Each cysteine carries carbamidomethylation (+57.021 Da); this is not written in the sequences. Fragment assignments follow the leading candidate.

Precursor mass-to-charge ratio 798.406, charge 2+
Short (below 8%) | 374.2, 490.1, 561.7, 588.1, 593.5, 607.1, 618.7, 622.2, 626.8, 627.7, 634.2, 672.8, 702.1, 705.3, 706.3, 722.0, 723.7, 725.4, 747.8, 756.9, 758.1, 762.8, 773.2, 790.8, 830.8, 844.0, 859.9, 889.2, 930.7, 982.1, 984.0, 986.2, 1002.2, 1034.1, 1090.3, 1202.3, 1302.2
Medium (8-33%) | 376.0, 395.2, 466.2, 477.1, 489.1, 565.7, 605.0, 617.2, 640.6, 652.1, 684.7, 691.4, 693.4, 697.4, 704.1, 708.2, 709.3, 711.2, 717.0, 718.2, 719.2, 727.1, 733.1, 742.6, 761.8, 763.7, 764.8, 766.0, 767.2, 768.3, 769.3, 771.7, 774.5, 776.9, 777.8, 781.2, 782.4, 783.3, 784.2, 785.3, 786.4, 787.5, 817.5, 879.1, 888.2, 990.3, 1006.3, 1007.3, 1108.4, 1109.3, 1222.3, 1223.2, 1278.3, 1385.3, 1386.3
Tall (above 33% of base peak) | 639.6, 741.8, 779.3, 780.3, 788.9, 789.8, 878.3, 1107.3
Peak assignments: 395.2 -> y3 +TFK, 466.2 -> y4 +A, 708.2 -> y6 +NQ, 779.3 -> y7 +A, 878.3 -> y8 +V, 1006.3 -> y9 +Q, 1107.3 -> y10 +T, 1222.3 -> y11 +D, 1385.3 -> y12 +Y, 693.4 -> y12 2+, 741.8 -> y13 2+ +P, 374.2 -> b3 +LPY, 489.1 -> b4 +D, 718.2 -> b6 +TQ, 888.2 -> b8 +VA, 1002.2 -> b9 +N, 1090.3 -> y10-NH3, 788.9 -> parent-H2O 2+, 709.3 -> y6 isotope, 879.1 -> y8 isotope, 889.2 -> b8 isotope, 1108.4 -> y10 isotope, 1223.2 -> y11 isotope, 1386.3 -> y12 isotope
ID: LPYDTQVANQATFK
Probability: 0.99
PTMs: none | Formula: C72H110N18O23 | Calculated mass: 1594.7991 Da | Cleavages seen: 11 of 13 | Measured neutral mass: 1594.797 Da | Stretches of unproven order: T12-K14

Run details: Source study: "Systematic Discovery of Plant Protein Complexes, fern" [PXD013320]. Origin (species): Ceratopteris richardii. The sample: run type: fraction series; material: frond extract; extract: native extract, size exclusion chromatography. Protein cleavage by trypsin. Run on Orbitrap Fusion. Fragment tolerance: 0.5 m/z.